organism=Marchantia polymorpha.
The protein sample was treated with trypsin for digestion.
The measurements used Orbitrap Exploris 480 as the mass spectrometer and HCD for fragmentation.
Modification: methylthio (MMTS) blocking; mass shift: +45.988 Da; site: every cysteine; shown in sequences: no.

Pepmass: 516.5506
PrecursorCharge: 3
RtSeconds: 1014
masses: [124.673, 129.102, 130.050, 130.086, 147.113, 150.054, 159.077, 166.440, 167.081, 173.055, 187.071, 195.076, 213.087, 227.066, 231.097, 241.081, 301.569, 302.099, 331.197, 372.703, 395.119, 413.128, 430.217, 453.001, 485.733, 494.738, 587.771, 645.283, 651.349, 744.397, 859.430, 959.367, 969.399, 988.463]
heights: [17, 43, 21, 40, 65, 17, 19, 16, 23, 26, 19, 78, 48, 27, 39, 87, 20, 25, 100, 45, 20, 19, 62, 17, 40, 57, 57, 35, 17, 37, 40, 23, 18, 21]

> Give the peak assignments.
147.11 y1; 331.20 y3; 744.40 y7; 372.70 y7++; 859.43 y8; 430.22 y8++; 988.46 y9; 494.74 y9++; 587.77 y11++; 645.28 y12++; 129.10 y1-H2O; 130.09 y1-NH3; 485.73 y9-H2O++; 241.08 b2-H2O; 413.13 b4-H2O; 231.10 a2; 159.08 int. GE-CO; 173.06 int. DG; 187.07 int. GE; 302.10 int. EDG

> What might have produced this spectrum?
EEDGEEN[Deamidated]GRAEPSK
Estimated probability: 0.99